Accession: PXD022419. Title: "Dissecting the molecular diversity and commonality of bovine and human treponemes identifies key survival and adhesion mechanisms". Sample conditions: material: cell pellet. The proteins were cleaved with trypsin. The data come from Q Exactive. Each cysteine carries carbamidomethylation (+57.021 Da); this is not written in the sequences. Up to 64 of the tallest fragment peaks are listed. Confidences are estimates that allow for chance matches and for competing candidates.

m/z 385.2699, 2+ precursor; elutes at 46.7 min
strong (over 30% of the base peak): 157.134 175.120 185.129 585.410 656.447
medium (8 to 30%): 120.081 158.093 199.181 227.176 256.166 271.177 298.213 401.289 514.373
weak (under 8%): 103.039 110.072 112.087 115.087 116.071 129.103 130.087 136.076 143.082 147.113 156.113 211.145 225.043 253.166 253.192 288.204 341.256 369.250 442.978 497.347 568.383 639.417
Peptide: IAALLLR
Reliability: 0.98
Calculated mass: 768.5222 Da | Mass error: +4.0 ppm | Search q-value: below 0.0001 | Order not fixed by the main ion series: none
Matched peaks:
ion	m/z
imm. R-NH3	112.087
internal-AA-CO	115.087
internal-AA	143.082
a2+	157.134
y1-NH3+	158.093
y1+	175.120
b2+	185.129
internal-LL-CO	199.181
internal-LL	227.176
b3+	256.166
y2-NH3+	271.177
y2+	288.204
internal-ALL	298.213
a4+	341.256
b4+	369.250
y3+	401.289
y4-NH3+	497.347
y4+	514.373
y5-NH3+	568.383
y5+	585.410
y6-NH3+	639.417
y6+	656.447